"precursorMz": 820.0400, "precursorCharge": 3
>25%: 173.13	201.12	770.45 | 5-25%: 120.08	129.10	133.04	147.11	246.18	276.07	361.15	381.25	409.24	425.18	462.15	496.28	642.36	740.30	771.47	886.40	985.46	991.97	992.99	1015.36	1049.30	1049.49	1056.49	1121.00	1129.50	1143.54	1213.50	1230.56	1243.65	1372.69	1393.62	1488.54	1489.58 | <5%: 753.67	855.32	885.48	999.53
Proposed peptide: TVC(cam)DWETGHEPFNDPALRGEK
Match probability: 0.90
Modified residues: carbamidomethylation on C3
Theoretical neutral mass: 2457.1019 Da
Precursor error: -1.5 ppm
Intensity explained: 68%
Cleavages seen: 9 of 20
From protein: Cytoplasmic FMR1-interacting protein 1 (CYFIP1, Q7L576)
Organism: Homo sapiens
Observed mass: 2457.098 Da
Fragment ions: a2+ 173.13 | y7+ 770.45 | b2+ 201.12 | y11+ 1243.65 | y19++ 1129.50 | immonium C(cam) 133.04 | C(cam)D internal 276.07 | y1+ 147.11 | y1-H2O+ 129.10 | ETGH internal 425.18 | y18++ 1049.49 | y12+ 1372.69 | y19-NH3++ 1121.00 | immonium F 120.08 | b3+ 361.15 | y17++ 991.97 | C(cam)DW internal 462.15 | y9+ 999.53 | y8+ 885.48

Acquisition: The biological source of the sample is Homo sapiens. Conditions of this sample: strain: HEK293T; material: cells; method: Q Exactive, data-dependent MS/MS. Peptides were produced with trypsin as the protease. How were the ions fragmented? By HCD.